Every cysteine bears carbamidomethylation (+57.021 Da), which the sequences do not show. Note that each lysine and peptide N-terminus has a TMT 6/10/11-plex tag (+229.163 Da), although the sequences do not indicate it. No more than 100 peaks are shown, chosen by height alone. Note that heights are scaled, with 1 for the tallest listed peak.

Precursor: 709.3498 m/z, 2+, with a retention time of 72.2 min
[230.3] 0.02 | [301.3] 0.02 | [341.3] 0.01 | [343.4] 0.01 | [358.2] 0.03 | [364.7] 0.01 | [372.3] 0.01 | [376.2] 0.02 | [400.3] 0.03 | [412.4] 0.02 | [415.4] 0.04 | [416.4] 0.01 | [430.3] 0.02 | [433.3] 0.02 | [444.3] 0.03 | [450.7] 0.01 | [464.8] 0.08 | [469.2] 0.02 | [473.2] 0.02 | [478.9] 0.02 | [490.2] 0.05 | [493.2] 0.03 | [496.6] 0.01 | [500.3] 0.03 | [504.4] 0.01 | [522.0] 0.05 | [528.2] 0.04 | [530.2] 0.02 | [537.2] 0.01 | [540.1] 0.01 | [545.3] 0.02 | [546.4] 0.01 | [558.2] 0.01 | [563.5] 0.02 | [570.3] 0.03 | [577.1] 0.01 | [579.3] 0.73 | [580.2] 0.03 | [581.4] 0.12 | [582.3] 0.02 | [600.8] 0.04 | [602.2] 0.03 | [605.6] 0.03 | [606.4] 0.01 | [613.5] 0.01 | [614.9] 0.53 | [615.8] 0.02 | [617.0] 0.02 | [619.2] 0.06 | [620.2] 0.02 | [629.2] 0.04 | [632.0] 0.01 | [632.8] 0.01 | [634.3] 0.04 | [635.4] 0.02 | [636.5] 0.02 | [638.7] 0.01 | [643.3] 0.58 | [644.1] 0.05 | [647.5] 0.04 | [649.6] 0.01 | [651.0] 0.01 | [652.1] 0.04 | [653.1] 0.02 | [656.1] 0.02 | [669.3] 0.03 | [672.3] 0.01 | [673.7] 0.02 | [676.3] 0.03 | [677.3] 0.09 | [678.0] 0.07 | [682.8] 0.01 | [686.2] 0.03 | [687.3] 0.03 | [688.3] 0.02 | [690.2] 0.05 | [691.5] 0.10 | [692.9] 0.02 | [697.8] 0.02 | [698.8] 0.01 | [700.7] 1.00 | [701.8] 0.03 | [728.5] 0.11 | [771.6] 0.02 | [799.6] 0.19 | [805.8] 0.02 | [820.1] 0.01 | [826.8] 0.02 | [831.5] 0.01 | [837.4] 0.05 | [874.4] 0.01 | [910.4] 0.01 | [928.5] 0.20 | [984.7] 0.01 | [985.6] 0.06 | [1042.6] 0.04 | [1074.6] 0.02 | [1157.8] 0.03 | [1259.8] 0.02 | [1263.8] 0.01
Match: LTHFAEGGDAGN (high)
Formula: C58[13C]4H93N16[15N]O21
Intensity explained: 67%
Bond coverage: 10 of 11
Species: Paratrimastix pyriformis
Observed mass: 1416.685 Da
Fragment matches: 490.2 -> y6 | 619.2 -> y7 | 690.2 -> y8 | 837.4 -> y9 | 444.3 -> b2 | 581.4 -> b3 | 728.5 -> b4 | 799.6 -> b5 | 928.5 -> b6 | 985.6 -> b7 | 1042.6 -> b8 | 579.3 -> b9++ | 614.9 -> b10++ | 643.3 -> b11++ | 358.2 -> y4-H2O | 473.2 -> y6-NH3 | 602.2 -> y7-NH3 | 771.6 -> a5 | 700.7 -> p-H2O++ | 582.3 -> b3 13C | 620.2 -> y7 13C

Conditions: Taxonomy: Paratrimastix pyriformis. Conditions of this sample: material: cells; tmt channels: differential centrifugation subcellular fractions (LOPIT). Digestion: trypsin. Acquired on Orbitrap Fusion with CID. Expect fragment mass errors of up to 0.5 m/z.